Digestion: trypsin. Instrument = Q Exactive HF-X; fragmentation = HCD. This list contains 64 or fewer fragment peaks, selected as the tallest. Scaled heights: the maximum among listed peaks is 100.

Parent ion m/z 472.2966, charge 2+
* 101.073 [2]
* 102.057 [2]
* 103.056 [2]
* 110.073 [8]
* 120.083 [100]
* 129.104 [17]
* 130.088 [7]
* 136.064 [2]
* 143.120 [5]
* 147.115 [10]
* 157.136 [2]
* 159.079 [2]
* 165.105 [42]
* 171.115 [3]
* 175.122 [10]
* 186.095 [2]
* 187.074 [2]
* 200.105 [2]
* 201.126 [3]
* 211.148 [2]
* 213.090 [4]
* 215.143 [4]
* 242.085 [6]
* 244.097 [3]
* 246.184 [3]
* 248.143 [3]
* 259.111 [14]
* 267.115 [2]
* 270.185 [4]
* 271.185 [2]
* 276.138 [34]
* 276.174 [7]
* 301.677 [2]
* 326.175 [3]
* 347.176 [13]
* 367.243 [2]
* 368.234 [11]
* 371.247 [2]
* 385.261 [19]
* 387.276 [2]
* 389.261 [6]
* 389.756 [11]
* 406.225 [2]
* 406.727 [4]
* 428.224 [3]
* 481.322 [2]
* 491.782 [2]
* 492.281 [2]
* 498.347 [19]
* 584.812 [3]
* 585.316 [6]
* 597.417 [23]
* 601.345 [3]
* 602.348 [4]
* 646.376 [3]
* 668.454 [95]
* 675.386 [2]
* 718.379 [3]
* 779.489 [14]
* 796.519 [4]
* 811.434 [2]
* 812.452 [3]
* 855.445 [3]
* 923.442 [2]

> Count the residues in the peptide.
Residues: 8.

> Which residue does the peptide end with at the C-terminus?
R (arginine).

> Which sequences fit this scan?
  FQAVLPLR - near certain

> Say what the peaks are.
mz,ion
101.073,Q immonium
120.083,F immonium
143.120,AV-CO internal
171.115,AV internal
175.122,y(1)
200.105,QA internal
211.148,LP internal
248.143,a(2)
259.111,b(2)-NH3
276.138,b(2)
347.176,b(3)
368.234,y(3)-NH3
385.261,y(3)
481.322,y(4)-NH3
498.347,y(4)
597.417,y(5)
668.454,y(6)
779.489,y(7)-NH3
796.519,y(7)

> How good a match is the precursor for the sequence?
By calculation the m/z is 472.2898, which means an error of +14.4 ppm.

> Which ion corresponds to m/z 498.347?
Assignment for m/z 498.347: y(4), i.e. the last 4 residues (LPLR), charge 1+.

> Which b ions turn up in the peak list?
b2 and b3.

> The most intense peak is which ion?
m/z 120.083 is labelled F immonium, which refers to the immonium ion of phenylalanine.